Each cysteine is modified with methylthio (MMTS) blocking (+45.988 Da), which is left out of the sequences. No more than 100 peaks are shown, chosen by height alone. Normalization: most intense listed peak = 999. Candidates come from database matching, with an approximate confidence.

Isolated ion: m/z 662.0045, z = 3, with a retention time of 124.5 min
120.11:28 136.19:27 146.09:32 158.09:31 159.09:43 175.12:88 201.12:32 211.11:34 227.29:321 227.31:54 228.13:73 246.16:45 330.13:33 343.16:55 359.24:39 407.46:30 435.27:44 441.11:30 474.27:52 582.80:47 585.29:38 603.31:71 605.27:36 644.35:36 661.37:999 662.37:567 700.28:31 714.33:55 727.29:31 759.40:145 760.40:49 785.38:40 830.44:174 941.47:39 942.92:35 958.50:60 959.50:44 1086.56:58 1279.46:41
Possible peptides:
  LNDLEEALQQAK[+27.9949]EDLAR [fairly confident, 90%]
PTMs: formylation on K12
Formula: C83H138N24O32
Calculated monoisotopic mass: 1982.9909 Da
Mass error: +0.4 ppm
Explained intensity: 33%
Cleavages seen: 14 of 16
Protein match: Keratin, type II cytoskeletal 2 epidermal (KRT2, P35908)
Residues: 442-458
Order not shown by the fragments: L1-N2, L4-E5
Peak identities:
158.09	y1-NH3
175.12	y1
211.11	b2-NH3
228.13	b2
246.16	y2
330.13	int(EEA)
343.16	b3
359.24	y3
474.27	y4
585.29	b5
603.31	y5
714.33	b6
759.40	y6
760.40	y6 isotope
785.38	b7
830.44	y7
941.47	y8-NH3
958.50	y8
959.50	y8 isotope
1086.56	y9

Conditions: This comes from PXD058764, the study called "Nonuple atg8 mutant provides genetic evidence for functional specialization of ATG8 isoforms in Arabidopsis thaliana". Sample: Arabidopsis thaliana. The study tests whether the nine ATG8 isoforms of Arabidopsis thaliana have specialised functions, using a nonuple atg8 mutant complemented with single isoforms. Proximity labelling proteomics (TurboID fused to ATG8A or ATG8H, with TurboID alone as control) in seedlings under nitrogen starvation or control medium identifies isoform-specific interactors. Sample conditions: strain: Col-0; material: seedlings, 7-day-old; extract: streptavidin pull-down of biotinylated proteins, on-bead trypsin digest. Peptides were generated by digestion with trypsin. Tandem mass spectra were obtained on Orbitrap Exploris 480 by means of HCD fragmentation.